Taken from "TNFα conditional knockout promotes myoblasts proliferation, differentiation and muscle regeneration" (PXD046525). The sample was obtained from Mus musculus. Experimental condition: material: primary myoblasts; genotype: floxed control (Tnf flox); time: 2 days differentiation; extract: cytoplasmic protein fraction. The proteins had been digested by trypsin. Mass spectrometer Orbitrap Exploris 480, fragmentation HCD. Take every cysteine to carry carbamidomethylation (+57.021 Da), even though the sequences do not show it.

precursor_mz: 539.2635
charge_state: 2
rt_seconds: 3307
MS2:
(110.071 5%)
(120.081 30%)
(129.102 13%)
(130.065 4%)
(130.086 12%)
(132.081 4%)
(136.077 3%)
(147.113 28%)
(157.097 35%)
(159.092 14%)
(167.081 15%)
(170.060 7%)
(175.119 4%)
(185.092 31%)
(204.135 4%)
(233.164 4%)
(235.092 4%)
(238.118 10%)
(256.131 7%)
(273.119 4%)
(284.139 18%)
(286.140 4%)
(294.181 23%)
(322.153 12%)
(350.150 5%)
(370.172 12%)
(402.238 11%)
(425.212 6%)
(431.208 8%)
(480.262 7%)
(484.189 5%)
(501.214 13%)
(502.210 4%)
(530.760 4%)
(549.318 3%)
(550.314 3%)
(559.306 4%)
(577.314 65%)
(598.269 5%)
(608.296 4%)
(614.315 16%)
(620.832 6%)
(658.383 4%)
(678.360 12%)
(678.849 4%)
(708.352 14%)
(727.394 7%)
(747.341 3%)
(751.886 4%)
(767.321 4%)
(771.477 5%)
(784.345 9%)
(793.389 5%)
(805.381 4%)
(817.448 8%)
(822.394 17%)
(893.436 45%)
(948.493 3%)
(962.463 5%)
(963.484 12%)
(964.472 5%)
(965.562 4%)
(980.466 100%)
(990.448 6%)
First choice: PSANMPWFK
Confidence: very high, 99%
Modifications: none | Formula: C51H72N12O12S | Monoisotopic mass: 1076.5113 Da | Mass error: +1.0 ppm | Backbone bonds with an ion: 8 of 8 | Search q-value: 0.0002 | Observed mass: 1076.512 Da | Order taken from the database: none
Fragment matches: 120.081 [imm(F)], 129.102 [y1-H2O], 130.086 [y1-NH3], 147.113 [y1], 157.097 [a2], 159.092 [imm(W)], 167.081 [b2-H2O], 185.092 [b2], 238.118 [b3-H2O], 256.131 [b3], 273.119 [internal SAN], 284.139 [internal PW], 294.181 [y2], 370.172 [b4], 431.208 [internal PWF], 480.262 [y3], 484.189 [b5-NH3], 501.214 [b5], 559.306 [y4-H2O], 577.314 [y4], 598.269 [b6], 708.352 [y5], 767.321 [b7-NH3], 784.345 [b7], 805.381 [y6-NH3], 822.394 [y6], 893.436 [y7], 962.463 [y8-H2O], 980.466 [y8]